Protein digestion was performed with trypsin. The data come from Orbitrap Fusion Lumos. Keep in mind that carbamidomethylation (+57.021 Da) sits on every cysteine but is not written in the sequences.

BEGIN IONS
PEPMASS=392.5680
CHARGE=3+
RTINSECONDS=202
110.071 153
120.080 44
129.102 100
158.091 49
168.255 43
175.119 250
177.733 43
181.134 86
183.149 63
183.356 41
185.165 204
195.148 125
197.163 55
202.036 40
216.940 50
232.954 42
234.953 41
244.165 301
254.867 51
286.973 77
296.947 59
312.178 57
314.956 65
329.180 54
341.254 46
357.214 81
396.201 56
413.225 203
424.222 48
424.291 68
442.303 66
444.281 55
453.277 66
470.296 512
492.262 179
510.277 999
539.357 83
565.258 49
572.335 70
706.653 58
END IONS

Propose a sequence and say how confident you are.
* KVELPVPTHR, probability 99%

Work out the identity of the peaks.
510.277 y(4); 470.296 b(4); 175.119 y(1); 413.225 y(3); 492.262 y(4)-H2O; 110.071 H immonium; 357.214 b(3); 442.303 a(4); 312.178 y(2); 396.201 y(3)-NH3; 158.091 y(1)-NH3

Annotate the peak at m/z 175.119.
m/z 175.119: y(1), the last residue (R), charge 1+.